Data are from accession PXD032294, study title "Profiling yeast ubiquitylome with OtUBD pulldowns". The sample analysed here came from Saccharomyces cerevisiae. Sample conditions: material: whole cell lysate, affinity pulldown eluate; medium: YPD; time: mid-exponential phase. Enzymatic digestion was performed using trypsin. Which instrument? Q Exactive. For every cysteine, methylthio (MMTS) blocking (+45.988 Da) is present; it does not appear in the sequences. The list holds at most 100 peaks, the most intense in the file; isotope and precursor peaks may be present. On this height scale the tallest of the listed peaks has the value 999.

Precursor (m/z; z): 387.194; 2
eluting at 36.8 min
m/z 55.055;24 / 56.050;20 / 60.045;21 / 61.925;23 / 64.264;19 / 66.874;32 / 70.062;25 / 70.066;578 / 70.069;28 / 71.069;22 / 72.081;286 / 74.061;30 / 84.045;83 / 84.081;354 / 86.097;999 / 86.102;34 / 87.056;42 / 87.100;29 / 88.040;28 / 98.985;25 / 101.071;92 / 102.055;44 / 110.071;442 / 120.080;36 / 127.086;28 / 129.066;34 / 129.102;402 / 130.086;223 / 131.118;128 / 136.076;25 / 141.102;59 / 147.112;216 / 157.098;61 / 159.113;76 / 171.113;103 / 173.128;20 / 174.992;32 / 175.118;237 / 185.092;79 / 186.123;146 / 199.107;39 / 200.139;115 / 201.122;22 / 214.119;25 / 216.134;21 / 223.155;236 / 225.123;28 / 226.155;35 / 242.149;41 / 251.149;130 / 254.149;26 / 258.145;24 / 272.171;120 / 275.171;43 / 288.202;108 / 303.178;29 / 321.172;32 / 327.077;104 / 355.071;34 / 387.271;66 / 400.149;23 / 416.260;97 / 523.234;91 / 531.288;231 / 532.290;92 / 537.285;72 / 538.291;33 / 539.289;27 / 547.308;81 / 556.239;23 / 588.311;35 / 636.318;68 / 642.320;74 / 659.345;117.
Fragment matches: y1+ +K 147.112 | y3+ +GA 275.171 | y5+ +CV 523.234 | y6+ +I 636.318 | b2+ +HI 251.149 | b3+ +C 400.149 | b5+ +VG 556.239 | y1-H2O+ 129.102 | y1-NH3+ 130.086 | y2-H2O+ 200.139 | y2-NH3+ 201.122 | y3-NH3+ 258.145 | a2+ 223.155 | imm V 72.081 | imm K-NH3 84.081 | imm L/I 86.097 | imm H 110.071 | imm L/I 13C 87.100
Plausible peptides: {"HICVGAK": 0.99}
Mods: only the fixed ones | Explained intensity: 49% | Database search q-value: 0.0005 | From protein: Probable transporter MCH4 (MCH4, Q08268) | Protein positions: 491-497 | Residues whose order the peaks leave open: none